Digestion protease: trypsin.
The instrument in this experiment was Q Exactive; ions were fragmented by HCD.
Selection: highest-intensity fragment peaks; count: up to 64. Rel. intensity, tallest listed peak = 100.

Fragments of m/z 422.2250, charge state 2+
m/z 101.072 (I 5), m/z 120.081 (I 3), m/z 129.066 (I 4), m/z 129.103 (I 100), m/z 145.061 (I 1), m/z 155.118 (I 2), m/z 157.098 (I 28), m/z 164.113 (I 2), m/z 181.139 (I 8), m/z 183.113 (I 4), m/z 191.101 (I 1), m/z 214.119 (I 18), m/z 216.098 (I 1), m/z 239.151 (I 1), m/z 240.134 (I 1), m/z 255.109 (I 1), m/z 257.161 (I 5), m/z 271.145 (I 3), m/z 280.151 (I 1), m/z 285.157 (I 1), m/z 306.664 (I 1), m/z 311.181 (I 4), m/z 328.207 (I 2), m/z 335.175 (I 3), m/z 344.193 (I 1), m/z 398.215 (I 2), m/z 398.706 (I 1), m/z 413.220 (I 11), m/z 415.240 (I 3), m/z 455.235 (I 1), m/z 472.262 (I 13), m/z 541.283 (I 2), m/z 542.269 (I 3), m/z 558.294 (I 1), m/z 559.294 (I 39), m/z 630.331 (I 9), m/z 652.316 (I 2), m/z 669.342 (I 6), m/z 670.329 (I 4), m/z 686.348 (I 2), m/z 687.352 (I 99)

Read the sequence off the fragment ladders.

The precursor sits at m/z 422.2250 with charge 2+, so the neutral mass is 842.435 Da.

The y ions, taken from the C-terminus, build up from water plus a proton (19.018):
y1 181.139: +162.121 = R(+6.02)
y2 328.207: +147.068 = F
y3 415.240: +87.033 = S
y4 472.262: +57.022 = G
y5 559.294: +87.032 = S
y6 630.331: +71.037 = A
y7 687.352: +57.021 = G
From the last y ion up to MH+: 156.09 = a mass that would fit R, or G + V

b series, read from the N-terminus, starting from a proton (1.007):
b(n) 157.098: +156.091 = a mass that would fit R, or G + V
b(n) 214.119: +57.021 = G
b(n) 285.157: +71.038 = A

So far the sequence reads {156.091}GASGSFR[Label:13C(6)], with masses in place of the unread parts.

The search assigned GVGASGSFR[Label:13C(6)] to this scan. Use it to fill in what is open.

GV accounts for the 156.091 gap (calc. 156.090).
Whole peptide: calculated 842.434 Da, measured 842.435.

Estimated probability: 99%
Fragment ions: 101.072 (internal-GA-CO), 120.081 (immonium F), 129.066 (internal-GA), 129.103 (a2), 145.061 (internal-SG), 157.098 (b2), 164.113 (y1-NH3), 181.139 (y1), 214.119 (b3), 216.098 (internal-GAS), 257.161 (a4), 271.145 (y5-H2O^2+), 280.151 (y5^2+), 285.157 (b4), 306.664 (y6-H2O^2+), 311.181 (y2-NH3), 328.207 (y2), 335.175 (y7-H2O^2+), 398.215 (y3-NH3), 413.220 (p-H2O^2+), 415.240 (y3), 455.235 (y4-NH3), 472.262 (y4), 541.283 (y5-H2O), 542.269 (y5-NH3), 559.294 (y5), 630.331 (y6), 669.342 (y7-H2O), 670.329 (y7-NH3), 687.352 (y7)